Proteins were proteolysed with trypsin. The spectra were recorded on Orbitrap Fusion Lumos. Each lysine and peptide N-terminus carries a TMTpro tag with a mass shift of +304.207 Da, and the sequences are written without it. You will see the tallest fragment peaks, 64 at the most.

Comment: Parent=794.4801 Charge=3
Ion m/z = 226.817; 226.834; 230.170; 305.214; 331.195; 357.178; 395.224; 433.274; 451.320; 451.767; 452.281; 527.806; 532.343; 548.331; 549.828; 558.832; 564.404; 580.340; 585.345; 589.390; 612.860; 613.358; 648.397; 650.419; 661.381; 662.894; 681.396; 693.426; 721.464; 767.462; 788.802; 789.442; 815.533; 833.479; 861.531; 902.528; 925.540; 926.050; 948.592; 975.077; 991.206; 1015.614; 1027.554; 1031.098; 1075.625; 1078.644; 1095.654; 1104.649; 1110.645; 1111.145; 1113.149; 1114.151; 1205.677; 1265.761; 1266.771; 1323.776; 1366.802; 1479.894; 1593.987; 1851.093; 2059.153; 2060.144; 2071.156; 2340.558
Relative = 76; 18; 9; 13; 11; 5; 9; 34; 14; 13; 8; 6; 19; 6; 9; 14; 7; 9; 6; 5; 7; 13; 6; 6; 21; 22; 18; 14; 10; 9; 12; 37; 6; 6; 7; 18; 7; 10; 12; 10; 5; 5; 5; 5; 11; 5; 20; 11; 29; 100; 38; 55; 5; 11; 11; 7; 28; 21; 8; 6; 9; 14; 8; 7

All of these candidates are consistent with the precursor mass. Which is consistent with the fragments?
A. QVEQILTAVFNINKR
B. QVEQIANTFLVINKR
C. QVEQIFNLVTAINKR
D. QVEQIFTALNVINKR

A: QVEQILTAVFNINKR. How many b and y ions does each candidate match? 15 for A, 9 for B, 9 for C and 9 for D.

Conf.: very high, 99%
Labelled peaks:
y3 +NKR: 721.464
y5 +NI: 948.592
y6 +F: 1095.654
y6^2: 548.331
y8 +AV: 1265.761
y9 +T: 1366.802
y10 +L: 1479.894
y13^2 +EQI: 925.540
y14^2 +V: 975.077
b1 +Q: 433.274
b2 +V: 532.343
b3 +E: 661.381
b4 +Q: 789.442
b5 +I: 902.528
b6 +L: 1015.614
y6-NH3: 1078.644
precursor-NH3^3: 788.802
VEQ internal: 357.178
tag ion: 305.214
y8 isotope: 1266.771